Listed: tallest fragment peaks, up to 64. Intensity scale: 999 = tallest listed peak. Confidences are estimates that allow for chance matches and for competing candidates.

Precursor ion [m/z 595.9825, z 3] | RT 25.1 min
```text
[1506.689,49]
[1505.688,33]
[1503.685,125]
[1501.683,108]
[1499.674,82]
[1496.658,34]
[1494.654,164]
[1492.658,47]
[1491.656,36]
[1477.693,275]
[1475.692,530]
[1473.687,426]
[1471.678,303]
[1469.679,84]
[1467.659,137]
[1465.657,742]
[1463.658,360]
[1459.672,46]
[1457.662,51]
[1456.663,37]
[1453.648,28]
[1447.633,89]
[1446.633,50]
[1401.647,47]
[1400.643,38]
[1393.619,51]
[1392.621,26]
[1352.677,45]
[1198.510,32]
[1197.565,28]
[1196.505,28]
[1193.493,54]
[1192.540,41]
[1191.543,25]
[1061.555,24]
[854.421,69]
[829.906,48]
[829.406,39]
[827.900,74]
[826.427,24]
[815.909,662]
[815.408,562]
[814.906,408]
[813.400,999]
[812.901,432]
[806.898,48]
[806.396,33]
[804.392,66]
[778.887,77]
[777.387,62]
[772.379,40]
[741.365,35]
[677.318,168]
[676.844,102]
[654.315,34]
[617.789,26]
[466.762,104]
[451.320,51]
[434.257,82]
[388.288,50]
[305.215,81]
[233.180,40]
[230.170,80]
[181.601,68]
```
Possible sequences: unidentified
Observed mass: 1784.926 Da

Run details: Biological source: Mus musculus. The proteins were cleaved with trypsin. MS/MS on Orbitrap Eclipse, fragmentation by HCD.